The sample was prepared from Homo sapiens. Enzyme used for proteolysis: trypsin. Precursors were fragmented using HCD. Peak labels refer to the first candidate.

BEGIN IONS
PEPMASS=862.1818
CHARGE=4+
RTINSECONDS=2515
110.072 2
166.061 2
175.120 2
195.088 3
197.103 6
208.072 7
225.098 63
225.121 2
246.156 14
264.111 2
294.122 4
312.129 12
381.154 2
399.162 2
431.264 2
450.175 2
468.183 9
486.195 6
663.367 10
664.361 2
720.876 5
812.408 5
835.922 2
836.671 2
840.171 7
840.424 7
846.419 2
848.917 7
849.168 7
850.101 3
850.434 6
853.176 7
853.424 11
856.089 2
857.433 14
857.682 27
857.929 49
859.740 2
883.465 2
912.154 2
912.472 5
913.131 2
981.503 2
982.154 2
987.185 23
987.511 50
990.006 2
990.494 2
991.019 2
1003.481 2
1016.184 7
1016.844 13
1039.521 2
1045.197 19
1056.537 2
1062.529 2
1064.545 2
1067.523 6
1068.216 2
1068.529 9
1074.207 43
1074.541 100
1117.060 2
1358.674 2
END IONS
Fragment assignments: y29(3+) 13C at 1074.54, b2 at 225.10, y26(3+) 13C at 987.51, prec-NH3(4+) 13C at 857.93, y29(3+) at 1074.21, prec-NH3(4+) at 857.68, y26(3+) at 987.19, y28(3+) at 1045.20, prec-H2O(4+) at 857.43, y2 at 246.16, b3 at 312.13, y12(2+) at 663.37, b5-H2O at 468.18, y27(3+) at 1016.18, y30(4+) 13C at 840.42, y30(4+) at 840.17, y22(3+) 13C at 850.43, b5 at 486.20, a2 at 197.10, y21(3+) at 812.41, y13(2+) at 720.88, b3-H2O at 294.12, y22(3+) at 850.10, y24-H2O(2+) at 1358.67, y10-NH3 at 1039.52, y18-NH3(2+) at 981.50, b4 at 399.16, b4-H2O at 381.15, Imm-H at 110.07, y1 at 175.12, b15(2+) at 846.42, y10 at 1056.54, y18(2+) at 990.01, y24(3+) at 912.15
Candidate sequences:
1. SHSSSPQSVLWNRPQPSEDRLPSQQGLAEAR as its M+1 isotope	fairly high, 90%
Modified residues: none | Chemical formula: C145H230N48O50 | Backbone bonds with an ion: 15 of 30 | Protein's organism: Homo sapiens | Precursor neutral mass: 3444.698 Da (M+1 peak)